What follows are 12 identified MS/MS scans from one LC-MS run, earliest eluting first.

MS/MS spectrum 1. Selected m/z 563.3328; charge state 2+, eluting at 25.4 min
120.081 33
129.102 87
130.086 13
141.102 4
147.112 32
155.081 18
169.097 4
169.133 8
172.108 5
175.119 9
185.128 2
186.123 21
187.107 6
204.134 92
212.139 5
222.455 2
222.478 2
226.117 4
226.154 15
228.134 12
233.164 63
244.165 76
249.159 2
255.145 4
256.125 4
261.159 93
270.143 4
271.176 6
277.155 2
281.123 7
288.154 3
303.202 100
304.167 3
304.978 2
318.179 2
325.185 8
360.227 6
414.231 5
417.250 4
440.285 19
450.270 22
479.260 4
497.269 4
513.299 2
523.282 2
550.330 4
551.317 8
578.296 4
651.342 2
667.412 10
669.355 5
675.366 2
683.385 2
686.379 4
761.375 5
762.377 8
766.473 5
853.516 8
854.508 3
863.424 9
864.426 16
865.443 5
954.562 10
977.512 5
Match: [Carbamyl]-KTSVVQPVPK
Probability correct: 90%
Explained peaks: {"129.10": "y1-H2O", "130.09": "y1-NH3", "147.11": "y1", "172.11": "b1", "226.15": "y2-H2O", "244.17": "y2", "255.15": "b2-H2O", "256.13": "b2-NH3", "270.14": "int. TSV-H2O", "288.15": "int. TSV", "325.19": "int. VQP", "414.23": "int. SVVQ", "440.29": "y4", "551.32": "y5-NH3", "667.41": "y6", "669.36": "b6-NH3", "686.38": "b6", "766.47": "y7", "853.52": "y8", "954.56": "y9"}

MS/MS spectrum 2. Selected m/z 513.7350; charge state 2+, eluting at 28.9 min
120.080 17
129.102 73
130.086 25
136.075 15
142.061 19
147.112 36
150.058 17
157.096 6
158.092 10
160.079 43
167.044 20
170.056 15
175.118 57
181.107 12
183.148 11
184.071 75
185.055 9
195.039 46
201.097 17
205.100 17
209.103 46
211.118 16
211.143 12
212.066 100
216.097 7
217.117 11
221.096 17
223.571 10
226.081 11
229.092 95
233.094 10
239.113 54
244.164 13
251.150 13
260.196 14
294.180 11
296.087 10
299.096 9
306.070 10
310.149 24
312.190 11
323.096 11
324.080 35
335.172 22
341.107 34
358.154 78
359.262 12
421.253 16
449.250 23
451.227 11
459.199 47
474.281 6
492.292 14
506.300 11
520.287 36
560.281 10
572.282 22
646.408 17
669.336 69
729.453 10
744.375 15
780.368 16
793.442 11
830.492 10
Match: NNEPLTHAM
Probability correct: 99%
Explained peaks: {"150.06": "y1", "201.10": "a2", "212.07": "b2-NH3", "221.10": "y2", "229.09": "b2", "294.18": "int. PLT-H2O", "310.15": "int. THA", "312.19": "int. PLT", "335.17": "y6²⁺", "341.11": "b3-NH3", "358.15": "y3", "449.25": "int. PLTH", "459.20": "y4", "520.29": "int. PLTHA", "572.28": "y5", "669.34": "y6", "780.37": "y7-H2O"}

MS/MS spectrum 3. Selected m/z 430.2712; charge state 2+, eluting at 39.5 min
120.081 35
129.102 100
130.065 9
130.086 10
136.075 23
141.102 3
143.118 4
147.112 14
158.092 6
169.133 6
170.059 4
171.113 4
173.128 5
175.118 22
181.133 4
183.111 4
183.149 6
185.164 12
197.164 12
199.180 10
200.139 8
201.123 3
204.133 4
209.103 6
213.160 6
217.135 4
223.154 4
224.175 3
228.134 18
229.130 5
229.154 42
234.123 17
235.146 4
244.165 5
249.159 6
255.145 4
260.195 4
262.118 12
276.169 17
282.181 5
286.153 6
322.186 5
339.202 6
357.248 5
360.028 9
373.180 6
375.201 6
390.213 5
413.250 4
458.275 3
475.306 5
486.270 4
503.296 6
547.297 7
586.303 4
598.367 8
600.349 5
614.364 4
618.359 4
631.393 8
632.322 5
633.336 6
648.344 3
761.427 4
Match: KINFKPL
Probability correct: 85%
Explained peaks: {"120.08": "immonium F", "224.18": "b2-H2O", "229.15": "y2", "339.20": "b3-NH3", "357.25": "y3", "486.27": "b4-NH3", "503.30": "b4", "614.36": "b5-NH3", "618.36": "y5", "631.39": "b5"}

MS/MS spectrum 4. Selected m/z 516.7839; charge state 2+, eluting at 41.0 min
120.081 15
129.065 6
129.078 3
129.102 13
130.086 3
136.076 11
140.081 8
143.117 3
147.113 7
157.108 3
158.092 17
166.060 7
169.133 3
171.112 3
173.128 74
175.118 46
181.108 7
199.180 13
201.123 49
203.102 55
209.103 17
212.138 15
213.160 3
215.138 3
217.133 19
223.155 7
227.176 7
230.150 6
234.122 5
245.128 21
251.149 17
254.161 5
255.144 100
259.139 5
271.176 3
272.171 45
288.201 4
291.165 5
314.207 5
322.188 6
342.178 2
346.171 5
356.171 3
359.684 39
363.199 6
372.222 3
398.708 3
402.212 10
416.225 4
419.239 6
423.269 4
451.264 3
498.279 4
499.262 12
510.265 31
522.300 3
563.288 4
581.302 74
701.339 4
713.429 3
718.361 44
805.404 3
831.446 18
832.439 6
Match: SLLHAFSTR with an M+1 precursor
Probability correct: 99%
Explained peaks: {"120.08": "immonium F", "157.11": "y1-H2O", "158.09": "y1-NH3", "173.13": "a2", "175.12": "y1", "181.11": "int. HA-CO", "199.18": "int. LL-CO", "201.12": "b2", "209.10": "int. HA", "217.13": "b4-H2O²⁺", "223.16": "int. LH-CO", "227.18": "int. LL", "251.15": "int. LH", "259.14": "y2-NH3", "314.21": "b3", "322.19": "int. LHA", "346.17": "y3-NH3", "356.17": "int. HAF", "359.68": "y6²⁺", "363.20": "y3", "416.23": "y7²⁺", "423.27": "a4", "451.26": "b4", "510.27": "y4", "522.30": "b5", "563.29": "y5-H2O", "581.30": "y5", "701.34": "y6-NH3", "718.36": "y6", "831.45": "y7"}

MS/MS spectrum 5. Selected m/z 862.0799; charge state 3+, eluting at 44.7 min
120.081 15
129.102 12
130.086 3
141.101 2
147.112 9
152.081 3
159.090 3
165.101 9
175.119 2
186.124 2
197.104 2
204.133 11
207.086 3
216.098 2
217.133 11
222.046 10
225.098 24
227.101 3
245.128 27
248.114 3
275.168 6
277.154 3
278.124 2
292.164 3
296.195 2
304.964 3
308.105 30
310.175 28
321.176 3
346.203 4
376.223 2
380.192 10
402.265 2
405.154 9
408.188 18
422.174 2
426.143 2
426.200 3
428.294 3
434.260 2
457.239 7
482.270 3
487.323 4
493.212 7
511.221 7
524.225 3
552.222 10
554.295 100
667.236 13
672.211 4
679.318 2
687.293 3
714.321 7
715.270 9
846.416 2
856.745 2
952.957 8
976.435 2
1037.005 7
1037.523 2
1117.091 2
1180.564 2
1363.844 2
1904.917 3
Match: HSAGSAPAPEAFWNASRPSTSQAAGK with an M+1 precursor
Probability correct: 90%
Explained peaks: {"120.08": "immonium F", "129.10": "y1-H2O", "130.09": "y1-NH3", "147.11": "y1", "159.09": "immonium W", "186.12": "y2-H2O", "197.10": "a2", "204.13": "y2", "207.09": "b2-H2O", "216.10": "int. SAG", "225.10": "b2", "275.17": "y3", "278.12": "b3-H2O", "346.20": "y4", "422.17": "b5-H2O", "457.24": "y5-NH3", "493.21": "b6-H2O", "511.22": "b6", "679.32": "b8", "846.42": "y9", "952.96": "y18²⁺", "976.44": "b11", "1037.01": "y20²⁺", "1904.92": "y18"}

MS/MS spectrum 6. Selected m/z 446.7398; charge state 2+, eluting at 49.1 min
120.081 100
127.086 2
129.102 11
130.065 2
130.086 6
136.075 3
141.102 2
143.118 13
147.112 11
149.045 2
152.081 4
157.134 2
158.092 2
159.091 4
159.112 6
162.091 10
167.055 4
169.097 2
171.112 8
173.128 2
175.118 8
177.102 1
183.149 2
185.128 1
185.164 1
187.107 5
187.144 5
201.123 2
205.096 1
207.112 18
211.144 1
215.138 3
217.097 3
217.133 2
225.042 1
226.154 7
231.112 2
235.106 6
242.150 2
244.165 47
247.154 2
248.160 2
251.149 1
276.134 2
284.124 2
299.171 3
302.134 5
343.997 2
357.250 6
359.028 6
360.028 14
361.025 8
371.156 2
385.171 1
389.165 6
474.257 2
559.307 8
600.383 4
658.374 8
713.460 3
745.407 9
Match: FSVSDLPK
Probability correct: 99%
Explained peaks: {"120.08": "immonium F", "129.10": "y1-H2O", "130.09": "y1-NH3", "147.11": "y1", "159.11": "int. SV-CO", "169.10": "int. SV-H2O", "183.15": "int. LP-CO", "187.11": "int. SV", "207.11": "a2", "211.14": "int. LP", "217.10": "b2-H2O", "226.15": "y2-H2O", "235.11": "b2", "244.17": "y2", "284.12": "int. VSD-H2O", "302.13": "int. VSD", "357.25": "y3", "389.17": "int. SVSD", "559.31": "y5", "658.37": "y6", "745.41": "y7"}

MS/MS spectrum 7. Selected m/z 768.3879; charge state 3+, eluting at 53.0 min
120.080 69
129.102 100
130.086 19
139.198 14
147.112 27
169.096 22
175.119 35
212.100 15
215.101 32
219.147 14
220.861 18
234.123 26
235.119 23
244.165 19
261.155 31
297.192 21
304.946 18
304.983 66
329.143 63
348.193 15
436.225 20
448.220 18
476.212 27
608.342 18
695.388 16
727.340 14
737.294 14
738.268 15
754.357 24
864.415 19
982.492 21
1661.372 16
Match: VDNFVANHLATHTWSPHLNK with an M+2 precursor
Probability correct: 90%
Explained peaks: {"120.08": "immonium F", "129.10": "y1-H2O", "130.09": "y1-NH3", "147.11": "y1", "215.10": "b2", "261.16": "y2", "329.14": "b3", "348.19": "y6²⁺", "436.23": "int. ANHL", "448.22": "a4", "476.21": "b4", "608.34": "y5", "695.39": "y6", "982.49": "y8"}

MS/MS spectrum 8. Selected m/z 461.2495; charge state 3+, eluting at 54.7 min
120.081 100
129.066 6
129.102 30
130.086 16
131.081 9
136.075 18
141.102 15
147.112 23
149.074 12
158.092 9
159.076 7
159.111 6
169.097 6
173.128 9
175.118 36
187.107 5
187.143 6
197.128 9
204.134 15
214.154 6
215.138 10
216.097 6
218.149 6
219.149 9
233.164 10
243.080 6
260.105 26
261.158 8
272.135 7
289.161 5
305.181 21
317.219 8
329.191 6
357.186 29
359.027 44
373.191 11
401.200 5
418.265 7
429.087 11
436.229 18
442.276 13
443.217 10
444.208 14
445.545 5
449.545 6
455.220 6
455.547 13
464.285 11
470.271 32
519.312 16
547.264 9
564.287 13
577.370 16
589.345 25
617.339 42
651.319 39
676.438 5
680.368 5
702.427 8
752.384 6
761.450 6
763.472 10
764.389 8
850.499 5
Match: RAEIFLSQFNR with an M+1 precursor
Probability correct: 99%
Explained peaks: {"120.08": "immonium F", "158.09": "y1-NH3", "175.12": "y1", "272.14": "y2-NH3", "289.16": "y2", "329.19": "a3", "357.19": "b3", "436.23": "y3", "442.28": "a4", "470.27": "b4", "547.26": "y4-NH3", "564.29": "y4", "589.35": "a5", "617.34": "b5", "651.32": "y5"}

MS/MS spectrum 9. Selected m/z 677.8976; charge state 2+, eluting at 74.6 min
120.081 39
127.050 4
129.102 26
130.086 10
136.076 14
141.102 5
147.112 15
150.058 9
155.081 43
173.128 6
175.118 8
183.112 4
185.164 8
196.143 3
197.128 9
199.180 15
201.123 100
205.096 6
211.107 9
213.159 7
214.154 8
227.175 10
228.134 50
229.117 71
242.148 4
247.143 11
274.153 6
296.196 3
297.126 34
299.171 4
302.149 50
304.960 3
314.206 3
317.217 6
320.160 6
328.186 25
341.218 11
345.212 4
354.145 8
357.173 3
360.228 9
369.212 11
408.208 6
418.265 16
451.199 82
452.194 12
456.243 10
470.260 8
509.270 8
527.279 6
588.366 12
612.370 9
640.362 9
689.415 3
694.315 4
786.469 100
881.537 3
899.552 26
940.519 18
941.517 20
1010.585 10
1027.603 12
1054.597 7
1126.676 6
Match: DIVQLPTGLTGIK
Probability correct: 99%
Explained peaks: {"129.10": "y1-H2O", "130.09": "y1-NH3", "147.11": "y1", "185.16": "int. IV-CO", "201.12": "a2", "211.11": "b2-H2O", "213.16": "int. IV", "214.15": "int. QL-CO", "228.13": "int. VQ", "229.12": "b2", "242.15": "int. QL", "317.22": "y3", "328.19": "b3", "341.22": "int. IVQ", "345.21": "y7²⁺", "369.21": "int. LPTG", "418.27": "y4", "456.24": "b4", "470.26": "int. PTGLT", "527.28": "int. PTGLTG", "588.37": "y6", "689.42": "y7", "786.47": "y8", "881.54": "y9-H2O", "899.55": "y9", "1010.59": "y10-NH3", "1027.60": "y10", "1126.68": "y11"}

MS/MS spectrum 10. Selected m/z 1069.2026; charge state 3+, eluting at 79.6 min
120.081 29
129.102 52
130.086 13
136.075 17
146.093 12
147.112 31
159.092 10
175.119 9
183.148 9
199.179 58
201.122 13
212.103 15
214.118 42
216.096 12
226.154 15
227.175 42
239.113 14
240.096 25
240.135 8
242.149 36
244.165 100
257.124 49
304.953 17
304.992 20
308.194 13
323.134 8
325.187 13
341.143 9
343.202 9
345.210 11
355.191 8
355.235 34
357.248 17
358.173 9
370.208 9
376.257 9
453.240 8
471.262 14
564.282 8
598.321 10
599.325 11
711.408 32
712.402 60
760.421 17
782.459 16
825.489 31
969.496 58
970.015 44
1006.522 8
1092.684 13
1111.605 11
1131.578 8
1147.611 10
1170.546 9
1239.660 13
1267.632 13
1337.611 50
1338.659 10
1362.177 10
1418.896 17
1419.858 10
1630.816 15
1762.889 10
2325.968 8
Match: LLQQTSGADWLNDTHWVQHTITNLSTPK with an M+1 precursor
Probability correct: 90%
Explained peaks: {"129.10": "y1-H2O", "130.09": "y1-NH3", "147.11": "y1", "159.09": "immonium W", "199.18": "a2", "216.10": "int. SGA", "226.15": "y2-H2O", "227.18": "b2", "244.17": "y2", "345.21": "y3", "355.24": "b3", "358.17": "int. QQT", "370.21": "int. LQQ", "760.42": "y7", "1111.61": "y10", "1239.66": "y11", "1267.63": "y22²⁺", "1762.89": "y15"}

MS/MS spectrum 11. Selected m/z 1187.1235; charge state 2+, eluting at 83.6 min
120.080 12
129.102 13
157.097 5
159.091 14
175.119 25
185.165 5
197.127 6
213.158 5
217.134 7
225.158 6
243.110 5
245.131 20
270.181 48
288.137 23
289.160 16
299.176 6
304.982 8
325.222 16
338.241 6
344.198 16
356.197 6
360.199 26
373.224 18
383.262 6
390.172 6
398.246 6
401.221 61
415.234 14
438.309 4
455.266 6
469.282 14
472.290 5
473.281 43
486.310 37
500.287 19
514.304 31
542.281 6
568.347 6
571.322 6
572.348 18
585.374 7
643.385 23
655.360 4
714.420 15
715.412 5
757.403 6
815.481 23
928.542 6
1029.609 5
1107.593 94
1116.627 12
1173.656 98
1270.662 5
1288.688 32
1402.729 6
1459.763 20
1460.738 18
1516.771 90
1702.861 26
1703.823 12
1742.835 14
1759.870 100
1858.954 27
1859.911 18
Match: LGVMLVGWGGNN[Deamidated]GSTLTAAVLANR with an M+1 precursor
Probability correct: 90%
Explained peaks: {"129.10": "int. GV-CO", "157.10": "int. GV", "159.09": "immonium W", "175.12": "y1", "185.17": "int. LV-CO", "213.16": "int. LV", "245.13": "int. ML", "270.18": "b3", "288.14": "int. GVM", "289.16": "y2", "344.20": "int. VML", "360.20": "y3", "373.22": "a4", "401.22": "b4", "473.28": "y4", "486.31": "a5", "514.30": "b5", "572.35": "y5", "643.39": "y6", "714.42": "y7", "815.48": "y8", "928.54": "y9", "1029.61": "y10", "1116.63": "y11", "1173.66": "y12", "1270.66": "y13-H2O", "1288.69": "y13", "1402.73": "y14", "1459.76": "y15", "1516.77": "y16", "1702.86": "y17", "1742.84": "y18-NH3", "1759.87": "y18", "1858.95": "y19"}

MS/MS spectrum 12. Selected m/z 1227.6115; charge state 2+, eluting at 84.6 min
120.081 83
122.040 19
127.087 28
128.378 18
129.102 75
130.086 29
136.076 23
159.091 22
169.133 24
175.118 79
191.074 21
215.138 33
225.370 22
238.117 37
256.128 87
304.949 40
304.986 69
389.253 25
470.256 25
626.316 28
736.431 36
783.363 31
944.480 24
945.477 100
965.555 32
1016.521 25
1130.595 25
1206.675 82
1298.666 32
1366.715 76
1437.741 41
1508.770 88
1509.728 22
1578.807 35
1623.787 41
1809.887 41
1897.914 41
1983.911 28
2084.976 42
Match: GPTLTSSWDAAC[Carbamidomethyl]GALTQSLFLTR with an M+1 precursor
Probability correct: 99%
Explained peaks: {"120.08": "immonium F", "127.09": "a2", "159.09": "immonium W", "175.12": "y1", "215.14": "int. TL", "238.12": "b3-H2O", "256.13": "b3", "389.25": "y3", "470.26": "b5", "626.32": "b7-H2O", "736.43": "y6", "1206.68": "y11", "1366.72": "y12", "1437.74": "y13", "1508.77": "y14", "1623.79": "y15", "1809.89": "y16", "1983.91": "y18", "2084.98": "y19"}

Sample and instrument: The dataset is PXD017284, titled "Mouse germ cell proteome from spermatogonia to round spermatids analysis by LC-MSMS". The sample was obtained from Mus musculus. Sample conditions: material: male germ cells; fraction: fraction 5. The peptides result from digestion with trypsin. Mass spectrometer: Q Exactive HF. Fragmentation method: HCD.